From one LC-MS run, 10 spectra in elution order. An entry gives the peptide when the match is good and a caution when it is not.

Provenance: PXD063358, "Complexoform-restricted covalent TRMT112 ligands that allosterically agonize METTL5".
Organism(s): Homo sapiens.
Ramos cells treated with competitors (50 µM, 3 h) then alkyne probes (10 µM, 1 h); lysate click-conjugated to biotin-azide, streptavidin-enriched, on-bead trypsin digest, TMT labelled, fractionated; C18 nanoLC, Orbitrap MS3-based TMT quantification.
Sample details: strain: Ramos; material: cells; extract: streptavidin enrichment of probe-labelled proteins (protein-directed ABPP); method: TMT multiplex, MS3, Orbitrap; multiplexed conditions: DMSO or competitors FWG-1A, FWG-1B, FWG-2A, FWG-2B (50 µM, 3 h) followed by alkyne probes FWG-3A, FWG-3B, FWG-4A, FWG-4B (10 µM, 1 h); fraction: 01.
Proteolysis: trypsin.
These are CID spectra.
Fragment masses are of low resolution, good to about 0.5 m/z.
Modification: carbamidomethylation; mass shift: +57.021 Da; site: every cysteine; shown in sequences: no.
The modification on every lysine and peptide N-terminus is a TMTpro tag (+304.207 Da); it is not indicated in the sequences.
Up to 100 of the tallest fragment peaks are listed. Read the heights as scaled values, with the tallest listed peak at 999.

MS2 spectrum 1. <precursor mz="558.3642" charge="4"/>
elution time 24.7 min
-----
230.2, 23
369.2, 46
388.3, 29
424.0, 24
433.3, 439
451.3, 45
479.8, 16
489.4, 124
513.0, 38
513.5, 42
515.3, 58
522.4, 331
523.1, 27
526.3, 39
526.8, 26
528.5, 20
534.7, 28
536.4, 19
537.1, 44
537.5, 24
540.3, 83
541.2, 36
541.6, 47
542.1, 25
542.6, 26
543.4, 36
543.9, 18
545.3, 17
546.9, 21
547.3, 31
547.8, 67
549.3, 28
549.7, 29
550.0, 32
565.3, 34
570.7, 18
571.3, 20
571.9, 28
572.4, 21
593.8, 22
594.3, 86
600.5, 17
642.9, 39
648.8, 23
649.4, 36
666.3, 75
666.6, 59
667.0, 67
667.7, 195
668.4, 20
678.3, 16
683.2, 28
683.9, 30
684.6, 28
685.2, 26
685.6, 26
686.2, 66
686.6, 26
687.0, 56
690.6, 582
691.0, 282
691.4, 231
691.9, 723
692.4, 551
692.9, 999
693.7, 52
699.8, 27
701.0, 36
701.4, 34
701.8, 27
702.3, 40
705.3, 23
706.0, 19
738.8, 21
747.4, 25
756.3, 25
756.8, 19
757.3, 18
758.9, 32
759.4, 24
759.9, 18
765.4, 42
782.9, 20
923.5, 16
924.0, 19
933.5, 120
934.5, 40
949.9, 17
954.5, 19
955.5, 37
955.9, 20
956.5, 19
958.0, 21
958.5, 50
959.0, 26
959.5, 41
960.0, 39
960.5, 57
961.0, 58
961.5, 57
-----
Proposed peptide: KQKPAVTNK
Confidence: 0.70
Ions assigned:
y1: 451.3
y2: 565.3
y4: 765.4
y6: 933.5
b5+++: 489.4
b6+++: 522.4
b8+++: 594.3
y1-H2O or b2++: 433.3
y6 isotope: 934.5

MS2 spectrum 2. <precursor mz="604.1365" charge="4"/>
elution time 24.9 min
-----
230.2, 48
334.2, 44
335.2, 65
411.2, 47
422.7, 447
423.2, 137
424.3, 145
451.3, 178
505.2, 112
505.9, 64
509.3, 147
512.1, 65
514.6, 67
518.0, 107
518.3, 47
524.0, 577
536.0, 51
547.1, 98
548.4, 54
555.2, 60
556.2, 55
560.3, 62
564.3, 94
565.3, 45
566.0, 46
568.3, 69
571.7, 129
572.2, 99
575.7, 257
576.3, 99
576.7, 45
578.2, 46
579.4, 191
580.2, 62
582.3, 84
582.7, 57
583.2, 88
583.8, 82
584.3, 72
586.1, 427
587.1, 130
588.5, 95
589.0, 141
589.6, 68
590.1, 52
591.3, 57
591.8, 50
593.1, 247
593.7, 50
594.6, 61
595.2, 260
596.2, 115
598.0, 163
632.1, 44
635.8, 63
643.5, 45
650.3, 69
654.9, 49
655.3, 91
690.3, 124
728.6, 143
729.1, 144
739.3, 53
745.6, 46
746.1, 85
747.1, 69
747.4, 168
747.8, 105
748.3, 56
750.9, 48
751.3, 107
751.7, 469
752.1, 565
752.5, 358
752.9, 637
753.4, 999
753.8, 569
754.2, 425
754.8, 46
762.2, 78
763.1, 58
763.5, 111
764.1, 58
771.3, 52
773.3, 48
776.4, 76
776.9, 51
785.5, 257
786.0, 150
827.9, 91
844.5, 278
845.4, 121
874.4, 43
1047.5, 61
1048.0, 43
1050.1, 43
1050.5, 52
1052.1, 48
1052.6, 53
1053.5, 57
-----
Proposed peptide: TKKPTTPPAQK
Confidence: 0.98
Molecular formula: C85[13C]28H193N19[15N]8O28
Explained intensity: 19%
Ions assigned:
y1: 451.3
y2: 579.4
y3: 650.3
y4: 747.4
y5: 844.5
y5++: 422.7
y7++: 524.0
y8++: 572.2
b6++: 785.5
b10+++: 655.3
y2 isotope: 580.2
y5 isotope: 845.4

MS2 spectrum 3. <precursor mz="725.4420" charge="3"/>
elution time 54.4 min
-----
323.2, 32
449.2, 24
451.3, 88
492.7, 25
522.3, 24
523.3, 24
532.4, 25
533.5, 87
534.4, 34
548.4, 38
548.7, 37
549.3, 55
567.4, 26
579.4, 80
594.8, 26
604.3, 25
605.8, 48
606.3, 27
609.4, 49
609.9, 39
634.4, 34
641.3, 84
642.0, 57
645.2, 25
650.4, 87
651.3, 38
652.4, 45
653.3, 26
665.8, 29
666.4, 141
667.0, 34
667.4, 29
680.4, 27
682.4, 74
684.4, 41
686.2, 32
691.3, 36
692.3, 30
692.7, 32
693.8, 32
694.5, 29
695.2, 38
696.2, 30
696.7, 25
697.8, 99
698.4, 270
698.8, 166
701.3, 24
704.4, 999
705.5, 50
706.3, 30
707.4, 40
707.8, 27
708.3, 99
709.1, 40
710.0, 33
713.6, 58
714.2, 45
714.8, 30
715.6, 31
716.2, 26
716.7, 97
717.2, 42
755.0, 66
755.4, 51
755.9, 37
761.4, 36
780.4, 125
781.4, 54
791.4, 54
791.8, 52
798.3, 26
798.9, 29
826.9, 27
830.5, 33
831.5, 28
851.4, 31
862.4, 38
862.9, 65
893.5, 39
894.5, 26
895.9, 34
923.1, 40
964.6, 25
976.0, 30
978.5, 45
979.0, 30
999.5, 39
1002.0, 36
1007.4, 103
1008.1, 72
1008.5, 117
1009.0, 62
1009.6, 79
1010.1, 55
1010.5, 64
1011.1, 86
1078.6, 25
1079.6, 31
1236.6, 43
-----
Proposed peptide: M[Oxidation]RKAVAEELAK
Confidence: 0.55
Ions assigned:
y1: 451.3
y2: 522.3
y5: 893.5
y6: 964.6
b6++: 641.3
y5 isotope: 894.5

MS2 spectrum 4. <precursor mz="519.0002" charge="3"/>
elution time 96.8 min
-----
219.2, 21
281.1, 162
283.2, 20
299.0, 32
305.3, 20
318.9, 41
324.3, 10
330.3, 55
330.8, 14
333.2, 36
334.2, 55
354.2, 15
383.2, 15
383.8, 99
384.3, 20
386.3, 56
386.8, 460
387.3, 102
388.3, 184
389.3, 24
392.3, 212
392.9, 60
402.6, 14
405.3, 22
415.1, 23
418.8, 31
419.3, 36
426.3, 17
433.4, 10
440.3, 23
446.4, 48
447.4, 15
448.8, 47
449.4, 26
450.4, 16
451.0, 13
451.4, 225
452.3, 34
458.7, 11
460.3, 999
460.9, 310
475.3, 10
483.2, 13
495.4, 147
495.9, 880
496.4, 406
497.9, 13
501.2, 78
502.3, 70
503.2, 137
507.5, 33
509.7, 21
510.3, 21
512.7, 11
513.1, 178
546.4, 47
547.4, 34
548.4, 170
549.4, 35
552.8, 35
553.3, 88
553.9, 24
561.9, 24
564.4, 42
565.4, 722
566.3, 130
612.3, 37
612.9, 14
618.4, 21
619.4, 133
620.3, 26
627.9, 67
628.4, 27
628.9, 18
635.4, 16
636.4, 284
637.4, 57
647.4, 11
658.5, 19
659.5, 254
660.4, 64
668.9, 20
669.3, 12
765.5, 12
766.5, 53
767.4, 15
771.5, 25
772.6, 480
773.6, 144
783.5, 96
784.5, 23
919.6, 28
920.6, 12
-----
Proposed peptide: unassigned

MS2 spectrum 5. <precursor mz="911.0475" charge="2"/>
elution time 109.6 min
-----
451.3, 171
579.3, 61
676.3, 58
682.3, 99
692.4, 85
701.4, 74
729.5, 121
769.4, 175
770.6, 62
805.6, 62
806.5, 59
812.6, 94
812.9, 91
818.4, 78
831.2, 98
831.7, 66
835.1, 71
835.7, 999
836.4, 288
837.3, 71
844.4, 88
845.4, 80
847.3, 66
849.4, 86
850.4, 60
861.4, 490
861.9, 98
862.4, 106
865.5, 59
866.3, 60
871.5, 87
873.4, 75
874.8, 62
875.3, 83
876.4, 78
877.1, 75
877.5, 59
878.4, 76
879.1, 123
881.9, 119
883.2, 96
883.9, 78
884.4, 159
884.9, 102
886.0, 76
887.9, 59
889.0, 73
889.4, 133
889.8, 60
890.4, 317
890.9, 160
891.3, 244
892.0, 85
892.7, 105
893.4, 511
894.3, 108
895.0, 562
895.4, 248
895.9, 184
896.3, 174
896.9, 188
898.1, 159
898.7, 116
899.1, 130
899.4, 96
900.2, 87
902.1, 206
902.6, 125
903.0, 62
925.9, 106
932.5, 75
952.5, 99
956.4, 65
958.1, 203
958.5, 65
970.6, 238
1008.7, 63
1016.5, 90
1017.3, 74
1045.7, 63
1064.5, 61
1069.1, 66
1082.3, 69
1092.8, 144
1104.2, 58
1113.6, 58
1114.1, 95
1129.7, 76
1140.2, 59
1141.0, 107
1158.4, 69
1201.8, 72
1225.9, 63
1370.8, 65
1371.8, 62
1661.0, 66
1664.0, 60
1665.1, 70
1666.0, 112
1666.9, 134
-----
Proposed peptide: GPNGVWTLLQK
Confidence: 0.90
Molecular formula: C72[13C]14H139N17[15N]4O21
Explained intensity: 10%
Ions assigned:
y1: 451.3
y2: 579.3
y3: 692.4
y4: 805.6
y6: 1092.8
b5: 729.5
b7: 1016.5
b8: 1129.7
b10: 1370.8
a5: 701.4
p-H2O++: 902.1
b7 isotope: 1017.3
b10 isotope: 1371.8

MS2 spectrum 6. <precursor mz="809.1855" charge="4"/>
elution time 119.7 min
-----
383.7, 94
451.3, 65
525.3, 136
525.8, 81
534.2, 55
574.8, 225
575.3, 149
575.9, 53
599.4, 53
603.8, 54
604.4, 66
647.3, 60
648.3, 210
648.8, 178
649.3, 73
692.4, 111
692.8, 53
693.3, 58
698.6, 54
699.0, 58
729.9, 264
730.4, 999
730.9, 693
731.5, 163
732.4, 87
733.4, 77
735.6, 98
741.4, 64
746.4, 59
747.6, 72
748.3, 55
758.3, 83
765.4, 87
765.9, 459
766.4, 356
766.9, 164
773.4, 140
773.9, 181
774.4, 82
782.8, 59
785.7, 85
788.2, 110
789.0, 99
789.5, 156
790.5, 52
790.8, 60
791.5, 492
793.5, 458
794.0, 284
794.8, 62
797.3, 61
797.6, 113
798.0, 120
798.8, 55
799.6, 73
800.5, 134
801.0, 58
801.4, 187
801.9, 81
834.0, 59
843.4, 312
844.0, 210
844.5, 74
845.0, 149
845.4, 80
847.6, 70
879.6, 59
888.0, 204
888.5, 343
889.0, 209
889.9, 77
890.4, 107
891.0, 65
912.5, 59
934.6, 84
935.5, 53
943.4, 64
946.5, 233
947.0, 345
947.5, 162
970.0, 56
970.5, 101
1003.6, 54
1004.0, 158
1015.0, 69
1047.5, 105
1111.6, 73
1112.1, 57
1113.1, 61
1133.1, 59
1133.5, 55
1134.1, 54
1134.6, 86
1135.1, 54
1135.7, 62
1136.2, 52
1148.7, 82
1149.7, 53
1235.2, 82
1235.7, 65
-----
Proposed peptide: LSLQTMAVFYSSAAPRPVDEPAM[Oxidation]K
Confidence: 0.99
Molecular formula: C132[13C]14H235N31[15N]4O42S2
Explained intensity: 23%
Ions assigned:
y1: 451.3
y4: 766.4
y4++: 383.7
y10++: 730.4
y11++: 765.9
y12++: 801.4
y15++: 970.5
b4: 746.4
b5: 847.6
b8: 1148.7
b14++: 888.0
b13-H2O++: 843.4
b8 isotope: 1149.7

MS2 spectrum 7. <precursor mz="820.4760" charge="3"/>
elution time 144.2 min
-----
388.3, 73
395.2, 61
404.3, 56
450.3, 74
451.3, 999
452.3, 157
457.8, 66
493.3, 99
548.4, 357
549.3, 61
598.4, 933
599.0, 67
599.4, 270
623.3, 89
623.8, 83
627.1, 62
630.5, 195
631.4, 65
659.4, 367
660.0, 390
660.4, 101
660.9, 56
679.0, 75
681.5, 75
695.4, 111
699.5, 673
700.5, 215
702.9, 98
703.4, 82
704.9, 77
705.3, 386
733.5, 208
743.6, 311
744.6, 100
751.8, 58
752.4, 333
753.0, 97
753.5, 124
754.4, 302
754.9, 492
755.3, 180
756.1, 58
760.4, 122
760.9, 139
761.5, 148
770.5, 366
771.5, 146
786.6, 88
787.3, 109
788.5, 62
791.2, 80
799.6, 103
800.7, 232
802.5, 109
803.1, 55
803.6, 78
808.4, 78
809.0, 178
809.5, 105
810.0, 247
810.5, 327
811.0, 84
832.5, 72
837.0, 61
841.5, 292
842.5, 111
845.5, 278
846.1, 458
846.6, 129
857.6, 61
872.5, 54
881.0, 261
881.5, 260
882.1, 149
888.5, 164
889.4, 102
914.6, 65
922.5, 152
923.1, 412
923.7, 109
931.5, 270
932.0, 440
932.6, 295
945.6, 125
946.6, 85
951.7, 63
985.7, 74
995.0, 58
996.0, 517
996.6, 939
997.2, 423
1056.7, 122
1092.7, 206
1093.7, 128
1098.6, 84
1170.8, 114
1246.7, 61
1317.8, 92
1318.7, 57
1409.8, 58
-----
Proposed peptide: unassigned

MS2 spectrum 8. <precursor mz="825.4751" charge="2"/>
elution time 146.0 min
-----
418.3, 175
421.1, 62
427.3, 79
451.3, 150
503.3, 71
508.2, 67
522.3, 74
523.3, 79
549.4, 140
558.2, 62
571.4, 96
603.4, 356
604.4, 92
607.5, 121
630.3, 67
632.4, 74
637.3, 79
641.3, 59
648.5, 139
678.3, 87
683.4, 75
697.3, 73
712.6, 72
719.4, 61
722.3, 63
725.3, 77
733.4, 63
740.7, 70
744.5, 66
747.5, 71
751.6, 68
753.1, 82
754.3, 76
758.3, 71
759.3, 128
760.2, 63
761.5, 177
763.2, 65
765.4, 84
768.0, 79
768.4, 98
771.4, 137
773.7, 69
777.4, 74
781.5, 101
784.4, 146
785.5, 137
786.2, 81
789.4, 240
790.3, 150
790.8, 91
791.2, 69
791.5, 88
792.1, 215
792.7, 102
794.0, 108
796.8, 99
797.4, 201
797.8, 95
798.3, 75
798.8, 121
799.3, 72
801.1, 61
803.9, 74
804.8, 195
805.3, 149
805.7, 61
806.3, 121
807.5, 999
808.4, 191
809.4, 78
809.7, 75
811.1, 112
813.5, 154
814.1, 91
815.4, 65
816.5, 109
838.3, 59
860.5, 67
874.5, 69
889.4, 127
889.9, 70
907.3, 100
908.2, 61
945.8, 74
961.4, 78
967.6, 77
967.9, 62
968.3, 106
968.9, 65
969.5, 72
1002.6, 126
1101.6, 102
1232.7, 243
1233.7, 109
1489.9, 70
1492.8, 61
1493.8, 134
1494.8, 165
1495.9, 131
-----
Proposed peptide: LMVLVNAVEMAR
Confidence: 0.90
Molecular formula: C66[13C]7H129N17[15N]2O19S2
Explained intensity: 14%
Ions assigned:
y8: 889.4
y9: 1002.6
y10: 1101.6
y11: 1232.7
b1: 418.3
b2: 549.4
b3: 648.5
b4: 761.5
b5: 860.5
p-H2O++: 816.5
y11 isotope: 1233.7

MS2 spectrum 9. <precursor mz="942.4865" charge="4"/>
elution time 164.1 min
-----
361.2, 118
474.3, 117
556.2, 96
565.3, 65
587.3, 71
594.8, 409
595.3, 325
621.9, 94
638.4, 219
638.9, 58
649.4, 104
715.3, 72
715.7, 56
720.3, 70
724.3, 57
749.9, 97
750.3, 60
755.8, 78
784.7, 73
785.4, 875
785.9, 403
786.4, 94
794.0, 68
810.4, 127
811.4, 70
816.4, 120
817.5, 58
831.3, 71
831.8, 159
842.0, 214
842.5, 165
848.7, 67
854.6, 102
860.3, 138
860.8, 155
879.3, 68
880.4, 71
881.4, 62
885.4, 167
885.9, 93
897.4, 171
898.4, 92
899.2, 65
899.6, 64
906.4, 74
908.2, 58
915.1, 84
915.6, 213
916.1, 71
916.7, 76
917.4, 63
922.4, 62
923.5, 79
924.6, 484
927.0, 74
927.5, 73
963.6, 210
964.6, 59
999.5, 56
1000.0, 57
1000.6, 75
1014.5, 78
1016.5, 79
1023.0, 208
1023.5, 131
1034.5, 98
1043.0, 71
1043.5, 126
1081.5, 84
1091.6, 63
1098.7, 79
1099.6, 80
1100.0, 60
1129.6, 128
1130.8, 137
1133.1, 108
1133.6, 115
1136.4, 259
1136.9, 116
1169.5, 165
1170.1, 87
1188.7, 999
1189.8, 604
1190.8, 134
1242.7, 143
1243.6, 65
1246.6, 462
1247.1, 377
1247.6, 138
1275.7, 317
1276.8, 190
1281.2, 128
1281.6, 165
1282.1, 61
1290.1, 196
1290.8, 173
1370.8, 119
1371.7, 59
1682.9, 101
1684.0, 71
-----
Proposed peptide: SGSISYTELQQALSQM[Oxidation]GYNLSPQFTQLLVSR
Confidence: 0.99
Molecular formula: C159[13C]7H265N41[15N]2O54S
Explained intensity: 46%
Ions assigned:
y3: 361.2
y4: 474.3
y5: 587.3
y6: 715.3
y7: 816.4
y8: 963.6
y9: 1091.6
y10: 1188.7
y10++: 594.8
y11: 1275.7
y11++: 638.4
y17++: 999.5
y18++: 1043.5
y19++: 1099.6
b4: 649.4
b7: 1000.6
b8: 1129.6
b9: 1242.7
b10: 1370.8
b12++: 785.4
b13: 1682.9
b16++: 1023.0
b18++: 1133.1
b20++: 1246.6
b21++: 1290.1
b21-H2O++: 1281.2
y7 isotope: 817.5
y8 isotope: 964.6
y10 isotope: 1189.8
b9 isotope: 1243.6
y11 isotope: 1276.8
b13 isotope: 1684.0

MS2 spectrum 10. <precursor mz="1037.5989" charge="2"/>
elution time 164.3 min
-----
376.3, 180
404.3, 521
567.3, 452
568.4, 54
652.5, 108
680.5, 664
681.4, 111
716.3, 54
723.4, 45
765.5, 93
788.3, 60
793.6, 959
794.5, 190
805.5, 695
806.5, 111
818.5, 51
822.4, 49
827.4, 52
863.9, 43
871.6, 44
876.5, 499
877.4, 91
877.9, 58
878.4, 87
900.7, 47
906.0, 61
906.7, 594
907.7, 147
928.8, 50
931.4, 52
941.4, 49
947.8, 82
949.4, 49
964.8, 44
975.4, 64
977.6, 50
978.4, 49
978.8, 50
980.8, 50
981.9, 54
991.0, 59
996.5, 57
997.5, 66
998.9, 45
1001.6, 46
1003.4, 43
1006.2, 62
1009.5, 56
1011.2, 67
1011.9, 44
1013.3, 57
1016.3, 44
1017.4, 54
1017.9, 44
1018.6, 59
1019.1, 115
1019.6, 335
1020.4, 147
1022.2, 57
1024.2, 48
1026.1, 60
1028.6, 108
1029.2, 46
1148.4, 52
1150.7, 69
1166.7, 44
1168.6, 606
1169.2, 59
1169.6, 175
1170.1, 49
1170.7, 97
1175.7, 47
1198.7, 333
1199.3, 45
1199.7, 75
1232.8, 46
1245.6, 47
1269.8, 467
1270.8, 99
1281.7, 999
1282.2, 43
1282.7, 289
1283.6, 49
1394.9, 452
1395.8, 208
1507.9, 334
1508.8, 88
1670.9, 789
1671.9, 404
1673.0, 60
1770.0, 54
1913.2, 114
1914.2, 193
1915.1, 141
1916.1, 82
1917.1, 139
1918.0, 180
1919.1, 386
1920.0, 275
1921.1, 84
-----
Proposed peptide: VYLILEYAPLGTVYR
Confidence: 0.99
Molecular formula: C94[13C]7H157N19[15N]2O25
Explained intensity: 65%
Ions assigned:
y7: 805.5
y8: 876.5
y10: 1168.6
y11: 1281.7
y12: 1394.9
y13: 1507.9
y14: 1670.9
b1: 404.3
b2: 567.3
b3: 680.5
b4: 793.6
b5: 906.7
b7: 1198.7
b8: 1269.8
y10-H2O: 1150.7
b6-NH3: 1018.6
a1: 376.3
a3: 652.5
a4: 765.5
p-H2O++: 1028.6
b2 isotope: 568.4
b3 isotope: 681.4
b4 isotope: 794.5
y7 isotope: 806.5
y8 isotope: 877.4
b5 isotope: 907.7
b8 isotope: 1270.8
y12 isotope: 1395.8
y13 isotope: 1508.8
y14 isotope: 1671.9